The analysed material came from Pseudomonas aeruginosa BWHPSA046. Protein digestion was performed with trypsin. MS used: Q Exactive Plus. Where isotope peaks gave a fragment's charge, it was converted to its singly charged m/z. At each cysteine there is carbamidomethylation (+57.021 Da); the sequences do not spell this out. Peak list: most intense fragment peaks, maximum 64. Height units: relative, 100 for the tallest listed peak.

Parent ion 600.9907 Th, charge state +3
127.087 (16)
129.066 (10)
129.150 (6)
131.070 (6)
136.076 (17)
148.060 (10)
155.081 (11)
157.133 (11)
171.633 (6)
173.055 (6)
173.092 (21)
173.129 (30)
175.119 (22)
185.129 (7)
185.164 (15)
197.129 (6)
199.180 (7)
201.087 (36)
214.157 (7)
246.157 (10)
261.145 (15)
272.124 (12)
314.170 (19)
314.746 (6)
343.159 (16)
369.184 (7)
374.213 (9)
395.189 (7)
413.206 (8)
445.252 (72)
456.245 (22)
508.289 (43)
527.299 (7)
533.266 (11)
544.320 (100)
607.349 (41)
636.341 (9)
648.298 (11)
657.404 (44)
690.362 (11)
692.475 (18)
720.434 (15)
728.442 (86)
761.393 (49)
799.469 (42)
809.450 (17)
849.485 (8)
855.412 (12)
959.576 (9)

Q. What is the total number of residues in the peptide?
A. 18 residues in total.

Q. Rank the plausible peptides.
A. AEIAALGDNFAAIVAQAR
Reliability: firm, 99%
Other candidates: none

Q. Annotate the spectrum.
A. {"175.119": "y1", "246.157": "y2", "374.213": "y3", "445.252": "y4", "544.320": "y5", "657.404": "y6", "728.442": "y7", "201.087": "b2", "314.170": "b3", "456.245": "b5", "855.412": "b9", "527.299": "y5-NH3", "173.092": "a2", "157.133": "IA-CO internal", "173.055": "GD internal", "185.129": "IA internal"}

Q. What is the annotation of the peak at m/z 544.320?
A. m/z 544.320 is identified as y5, representing the last 5 residues (VAQAR), charge 1+.

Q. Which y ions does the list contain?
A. y1, y2, y3, y4, y5, y6 and y7.

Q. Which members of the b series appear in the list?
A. b2, b3, b5 and b9.

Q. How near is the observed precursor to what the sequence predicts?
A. Referenced to the computed m/z of 600.9916, the error is -1.5 ppm.